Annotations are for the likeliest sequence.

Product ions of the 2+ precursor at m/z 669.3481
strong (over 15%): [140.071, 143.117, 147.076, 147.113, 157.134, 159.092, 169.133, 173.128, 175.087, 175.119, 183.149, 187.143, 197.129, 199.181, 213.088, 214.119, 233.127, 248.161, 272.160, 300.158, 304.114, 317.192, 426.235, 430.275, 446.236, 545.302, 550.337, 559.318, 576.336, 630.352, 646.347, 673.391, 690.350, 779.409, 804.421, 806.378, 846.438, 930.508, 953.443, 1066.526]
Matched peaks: y1+ +R = 175.119, y3+ +AA = 317.192, y4+ +I = 430.275, y5+ +D = 545.302, y6+ +T = 646.347, y7+ +C(cam) = 806.378, y8+ +F = 953.443, y9+ +L = 1066.526, b3+ +TGI = 272.160
Sequence: TGILFC(cam)TDIAAR
ID confidence: 99%
Mods: carbamidomethylation on C6 | Theoretical neutral mass: 1336.6809 Da | Share of listed intensity explained: 32% | Cleavages seen: 8 of 11 | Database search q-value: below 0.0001 | Protein match: ATP-dependent RNA helicase (DDX31, A0AAA9RRF7) | Taxon: Bos taurus

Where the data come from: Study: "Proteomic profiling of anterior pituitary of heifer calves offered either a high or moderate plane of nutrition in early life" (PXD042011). Sample from Bos taurus. Frozen pituitary tissue was bead-homogenised and the protein extracted, then digested with the PreOmics iST kit. Label-free LC-MS/MS used an M-Class UPLC coupled to a Q Exactive HF-X in random order. Proteins were quantified with MaxQuant. Conditions of this sample: material: anterior pituitary; time: 21 weeks of age. Protein digestion was performed with trypsin. Acquired with HCD fragmentation.